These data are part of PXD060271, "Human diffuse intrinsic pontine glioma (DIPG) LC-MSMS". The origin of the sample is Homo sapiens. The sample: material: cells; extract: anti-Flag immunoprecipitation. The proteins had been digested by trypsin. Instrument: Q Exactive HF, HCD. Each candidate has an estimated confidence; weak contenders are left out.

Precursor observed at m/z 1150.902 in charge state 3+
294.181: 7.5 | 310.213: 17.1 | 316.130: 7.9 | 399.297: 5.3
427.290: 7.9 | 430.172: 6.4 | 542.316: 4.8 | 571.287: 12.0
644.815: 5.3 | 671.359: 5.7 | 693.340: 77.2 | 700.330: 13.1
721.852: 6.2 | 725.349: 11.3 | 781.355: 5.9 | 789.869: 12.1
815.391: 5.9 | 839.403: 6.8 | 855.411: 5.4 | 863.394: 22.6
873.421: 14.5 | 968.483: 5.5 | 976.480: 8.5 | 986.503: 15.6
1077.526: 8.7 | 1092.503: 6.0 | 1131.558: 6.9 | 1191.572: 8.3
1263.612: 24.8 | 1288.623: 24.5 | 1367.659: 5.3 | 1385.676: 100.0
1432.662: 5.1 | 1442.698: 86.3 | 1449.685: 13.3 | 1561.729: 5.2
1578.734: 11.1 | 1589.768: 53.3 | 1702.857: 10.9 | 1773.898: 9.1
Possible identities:
* ITLVDESDLYNWEVAIFGPPNTLYEGGYFK, probability 0.99
Mods: none; Formula: C163H232N34O49; Explained intensity: 91%; Backbone bonds with an ion: 21 of 29; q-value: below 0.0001; Neutral mass: 3449.684 Da; Residues the ladder does not order: I1-V4, S7-D8, Y10-N11, G26-Y28, F29-K30
Annotation: y12+ 1385.676 | y13+ 1442.698 | y12++ 693.340 | y14+ 1589.768 | b11+ 1263.612 | y11+ 1288.623 | y7+ 863.394 | b3-H2O+ 310.213 | b9+ 986.503 | b8+ 873.421 | b12+ 1449.685 | y6+ 700.330 | y5+ 571.287 | b13+ 1578.734 | y15+ 1702.857 | y16+ 1773.898 | y9+ 1077.526 | y8+ 976.480 | y10+ 1191.572 | b4+ 427.290 | WE internal 316.130 | y2+ 294.181 | b10-H2O+ 1131.558 | NWE internal 430.172 | y13++ 721.852 | b6+ 671.359 | b8-H2O+ 855.411 | y12-H2O+ 1367.659 | y11++ 644.815 | a4+ 399.297 | b12-NH3+ 1432.662 | b5+ 542.316